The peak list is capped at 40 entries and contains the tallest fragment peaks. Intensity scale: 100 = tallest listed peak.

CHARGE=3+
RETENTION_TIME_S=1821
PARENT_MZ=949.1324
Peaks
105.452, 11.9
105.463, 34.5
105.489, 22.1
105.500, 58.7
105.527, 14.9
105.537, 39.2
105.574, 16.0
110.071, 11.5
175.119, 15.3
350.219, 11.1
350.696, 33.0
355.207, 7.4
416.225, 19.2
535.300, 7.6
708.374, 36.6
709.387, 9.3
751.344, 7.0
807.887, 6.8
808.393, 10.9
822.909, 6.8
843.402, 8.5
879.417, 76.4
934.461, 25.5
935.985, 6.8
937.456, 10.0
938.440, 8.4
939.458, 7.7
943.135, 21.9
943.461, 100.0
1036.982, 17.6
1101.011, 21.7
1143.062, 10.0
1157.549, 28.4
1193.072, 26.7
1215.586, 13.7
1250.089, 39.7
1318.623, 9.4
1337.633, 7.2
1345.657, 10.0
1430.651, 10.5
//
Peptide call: TGFTHGAFRPENDALASLMEQRPGSR
Confidence in the match: 90%
Close rivals: nothing close
Elemental formula: C121H189N39O39S | Calculated mass: 2844.3726 Da | Precursor mass error: +1.0 ppm | Matched intensity: 40% | Bond coverage: 9 of 25 | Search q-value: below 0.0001 | Order not shown by the fragments: T1-E11, N12-D13, S17-L18, M19-E20, Q21-R22, P23-S25
Explained peaks:
943.461  b_18 2+
708.374  y_13 2+
350.696  y_6 2+
934.461  b_18-H2O 2+
943.135  prec-H2O 3+
416.225  y_4
175.119  y_1
1215.586  b_22 2+
110.071  immonium H
808.393  b_15 2+ isotope
1430.651  b_13
1143.062  y_21-NH3 2+
843.402  b_16 2+
751.344  b_14 2+
822.909  y_15 2+
807.887  b_15 2+

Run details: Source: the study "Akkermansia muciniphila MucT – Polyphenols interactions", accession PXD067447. The analysed material came from Akkermansia muciniphila ATCC BAA-835. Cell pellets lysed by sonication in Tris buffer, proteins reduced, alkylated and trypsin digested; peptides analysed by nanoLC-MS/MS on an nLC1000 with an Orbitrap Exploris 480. Recorded for this sample: strain: MucT (ATCC BAA-835); material: cells; medium: basal medium; treatment: vehicle control; time: 21 h. The peptides come from proteins digested with trypsin. The measurements used Orbitrap Exploris 480 as the mass spectrometer and HCD for fragmentation.